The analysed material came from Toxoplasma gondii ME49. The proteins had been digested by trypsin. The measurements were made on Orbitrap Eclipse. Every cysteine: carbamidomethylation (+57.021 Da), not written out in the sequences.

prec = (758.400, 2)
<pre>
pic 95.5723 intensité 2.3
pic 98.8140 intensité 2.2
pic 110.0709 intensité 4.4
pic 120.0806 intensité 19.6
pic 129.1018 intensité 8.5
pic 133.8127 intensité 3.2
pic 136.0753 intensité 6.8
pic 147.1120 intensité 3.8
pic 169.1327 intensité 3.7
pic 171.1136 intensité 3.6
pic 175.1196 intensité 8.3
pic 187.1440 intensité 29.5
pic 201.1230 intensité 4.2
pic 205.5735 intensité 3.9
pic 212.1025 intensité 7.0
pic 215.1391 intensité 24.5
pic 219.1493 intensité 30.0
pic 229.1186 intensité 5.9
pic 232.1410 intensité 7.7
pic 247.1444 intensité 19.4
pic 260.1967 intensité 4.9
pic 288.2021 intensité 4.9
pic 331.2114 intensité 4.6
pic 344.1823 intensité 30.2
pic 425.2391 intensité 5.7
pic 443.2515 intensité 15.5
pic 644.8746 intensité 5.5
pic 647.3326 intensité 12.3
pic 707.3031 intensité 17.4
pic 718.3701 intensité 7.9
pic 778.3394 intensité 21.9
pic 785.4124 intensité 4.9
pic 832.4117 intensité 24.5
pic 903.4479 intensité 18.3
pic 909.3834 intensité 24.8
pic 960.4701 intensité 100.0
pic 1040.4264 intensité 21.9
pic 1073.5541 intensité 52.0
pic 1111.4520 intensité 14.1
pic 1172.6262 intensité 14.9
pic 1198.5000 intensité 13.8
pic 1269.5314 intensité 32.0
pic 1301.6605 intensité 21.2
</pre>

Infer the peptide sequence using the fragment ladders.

Taking the precursor at m/z 758.400 with its charge of 2+, we get a neutral mass of 1514.785 Da.

y series, read from the C-terminus, beginning at water plus a proton (19.018):
y1 175.1196: +156.1018 = R
y2 232.1410: +57.0214 = G
y3 331.2114: +99.0704 = V
y? 647.3326: +316.1212 = perhaps C(+57.02) + R (order unknown)
y? 718.3701: +71.0375 = A
y? 832.4117: +114.0416 = N
y? 903.4479: +71.0362 = A
y? 960.4701: +57.0222 = G
y? 1073.5541: +113.0840 = L/I
y? 1172.6262: +99.0721 = V
y? 1301.6605: +129.0343 = E
MH+ exceeds the last y ion by 214.13, corresponding to perhaps L/I + T (order unknown)

Reading the b ions from the N-terminus, with a proton (1.007) as the start:
b2 215.1391: +214.1318 = perhaps L/I + T (order unknown)
b3 344.1823: +129.0432 = E
b4 443.2515: +99.0692 = V

Putting the steps together: [gap 214.1318]EVLGANA[gap 316.1212]VGR. This is not a full sequence. Each L may be isoleucine.

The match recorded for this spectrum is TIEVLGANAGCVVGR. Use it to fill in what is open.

TI accounts for the 214.1318 gap (calc. 214.132).
GC[Carbamidomethyl]V accounts for the 316.1212 gap (calc. 316.121).
Calculated mass 1514.788 Da; observed 1514.785 Da.

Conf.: confident, 99%
Labelled peaks: y10 = 960.4701, y11 = 1073.5541, b3 = 344.1823, a2 = 187.1440, y8 = 832.4117, b2 = 215.1391, y13 = 1301.6605, y9 = 903.4479, b4 = 443.2515, y12 = 1172.6262, y6 = 647.3326, y1 = 175.1196, y7 = 718.3701, y2 = 232.1410, int EV = 229.1186, b4-H2O = 425.2391, y3 = 331.2114, int EV-CO = 201.1230, int LG = 171.1136
Probably mixed in: FVASAMMAGCDDLK/2 at m/z 758.34, with y1 = 147.1120, b2 = 247.1444, y2 = 260.1967, y6 = 707.3031, y7 = 778.3394, y8 = 909.3834, y9 = 1040.4264, y11 = 1198.5000, y12 = 1269.5314